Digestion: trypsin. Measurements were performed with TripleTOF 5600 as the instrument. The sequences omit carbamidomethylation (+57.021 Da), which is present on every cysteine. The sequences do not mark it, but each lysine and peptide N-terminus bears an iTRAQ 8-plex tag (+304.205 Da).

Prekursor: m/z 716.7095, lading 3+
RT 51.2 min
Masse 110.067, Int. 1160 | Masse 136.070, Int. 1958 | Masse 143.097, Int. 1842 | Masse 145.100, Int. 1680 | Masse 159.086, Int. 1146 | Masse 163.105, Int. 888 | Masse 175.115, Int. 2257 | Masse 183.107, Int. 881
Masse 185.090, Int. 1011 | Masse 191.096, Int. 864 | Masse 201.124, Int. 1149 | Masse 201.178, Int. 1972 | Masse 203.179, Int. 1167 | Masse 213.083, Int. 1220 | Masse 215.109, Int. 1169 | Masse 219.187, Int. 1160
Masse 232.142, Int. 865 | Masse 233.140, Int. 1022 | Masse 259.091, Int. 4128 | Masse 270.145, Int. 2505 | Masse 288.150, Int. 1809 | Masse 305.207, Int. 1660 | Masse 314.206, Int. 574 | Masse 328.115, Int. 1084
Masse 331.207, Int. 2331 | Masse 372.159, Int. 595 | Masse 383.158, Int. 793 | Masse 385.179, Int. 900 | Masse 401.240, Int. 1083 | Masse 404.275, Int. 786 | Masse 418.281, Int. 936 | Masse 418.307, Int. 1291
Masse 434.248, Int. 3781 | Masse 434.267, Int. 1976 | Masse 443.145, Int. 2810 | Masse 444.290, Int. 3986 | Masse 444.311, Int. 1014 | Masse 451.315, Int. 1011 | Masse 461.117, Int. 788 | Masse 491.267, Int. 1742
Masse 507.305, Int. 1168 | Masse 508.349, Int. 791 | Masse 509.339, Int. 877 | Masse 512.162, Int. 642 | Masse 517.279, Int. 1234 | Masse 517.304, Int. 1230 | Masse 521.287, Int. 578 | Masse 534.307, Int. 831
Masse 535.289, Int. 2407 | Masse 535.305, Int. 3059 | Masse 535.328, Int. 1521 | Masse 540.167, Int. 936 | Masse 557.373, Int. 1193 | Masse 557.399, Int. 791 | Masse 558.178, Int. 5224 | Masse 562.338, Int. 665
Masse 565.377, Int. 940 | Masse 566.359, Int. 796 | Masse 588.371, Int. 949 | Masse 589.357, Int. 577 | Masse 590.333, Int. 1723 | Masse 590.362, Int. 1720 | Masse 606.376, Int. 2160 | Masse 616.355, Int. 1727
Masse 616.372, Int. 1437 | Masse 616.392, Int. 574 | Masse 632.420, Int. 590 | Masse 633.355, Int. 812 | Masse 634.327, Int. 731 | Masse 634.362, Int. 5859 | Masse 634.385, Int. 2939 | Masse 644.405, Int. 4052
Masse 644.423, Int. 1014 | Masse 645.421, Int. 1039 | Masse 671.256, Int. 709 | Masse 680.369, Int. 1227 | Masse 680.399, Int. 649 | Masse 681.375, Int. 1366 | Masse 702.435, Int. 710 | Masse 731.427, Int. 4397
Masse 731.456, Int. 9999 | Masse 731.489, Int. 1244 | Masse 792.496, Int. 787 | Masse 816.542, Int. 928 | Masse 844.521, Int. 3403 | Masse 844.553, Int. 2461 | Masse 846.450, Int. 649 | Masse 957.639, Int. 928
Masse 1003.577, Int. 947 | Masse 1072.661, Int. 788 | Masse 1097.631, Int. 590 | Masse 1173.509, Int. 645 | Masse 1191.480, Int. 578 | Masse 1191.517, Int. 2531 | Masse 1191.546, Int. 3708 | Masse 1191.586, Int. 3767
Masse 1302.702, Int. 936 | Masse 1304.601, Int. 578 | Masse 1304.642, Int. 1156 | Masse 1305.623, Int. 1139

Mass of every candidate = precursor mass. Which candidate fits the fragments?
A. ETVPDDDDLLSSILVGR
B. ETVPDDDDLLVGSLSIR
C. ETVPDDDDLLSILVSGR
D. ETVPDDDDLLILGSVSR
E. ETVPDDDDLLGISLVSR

A. The b and y ions that match come to 14 for A, 9 for B, 11 for C, 9 for D and 9 for E.

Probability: 99%
Fragment ions: 232.142 y2 | 314.206 int. LLS | 328.115 int. PDD | 331.207 y3 | 401.240 int. LLSS | 434.248 b1 | 444.290 y4 | 507.305 a2 | 535.305 b2 | 557.373 y5 | 606.376 a3 | 616.355 b3-H2O | 634.362 b3 | 644.405 y6 | 731.427 b4 | 844.521 y8 | 846.450 b5 | 1173.509 b8-H2O | 1191.546 b8 | 1302.702 y12 | 1304.601 b9